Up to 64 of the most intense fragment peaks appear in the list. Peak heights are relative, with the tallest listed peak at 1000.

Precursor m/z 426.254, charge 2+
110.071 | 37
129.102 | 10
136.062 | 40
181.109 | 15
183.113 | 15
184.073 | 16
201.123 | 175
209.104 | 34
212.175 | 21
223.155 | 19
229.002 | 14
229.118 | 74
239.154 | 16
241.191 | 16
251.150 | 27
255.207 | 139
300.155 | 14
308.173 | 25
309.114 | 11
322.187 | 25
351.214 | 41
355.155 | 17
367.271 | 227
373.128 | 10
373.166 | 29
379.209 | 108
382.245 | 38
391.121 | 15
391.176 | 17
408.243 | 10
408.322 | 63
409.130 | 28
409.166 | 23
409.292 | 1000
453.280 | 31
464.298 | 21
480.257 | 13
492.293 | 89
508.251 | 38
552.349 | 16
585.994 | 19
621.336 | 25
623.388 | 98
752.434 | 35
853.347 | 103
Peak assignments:
201.123	a2
623.388	y6
229.118	b2
382.245	y3
110.071	immonium H
752.434	y7
453.280	y4
552.349	y5
300.155	b3
First choice: VEAVAHIL (fairly confident, 95%)
Modifications: none; Elemental formula: C39H66N10O11; Calculated monoisotopic mass: 850.4913 Da; Share of listed intensity explained: 18%; Bond coverage: 5 of 7; Source protein: Fatty acid synthase (FASN, P49327); Position in protein: 2128-2135; Species: Homo sapiens; Order not fixed by the main ion series: H6-L8

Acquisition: Sample origin: Homo sapiens. Sample conditions: material: primary tumor tissue (large intestine); clinical group: colorectal adenocarcinoma; extract: HLA class I peptides (W6/32 immunoprecipitation). The peptides were analyzed without enzymatic digestion. The data come from Orbitrap Ascend.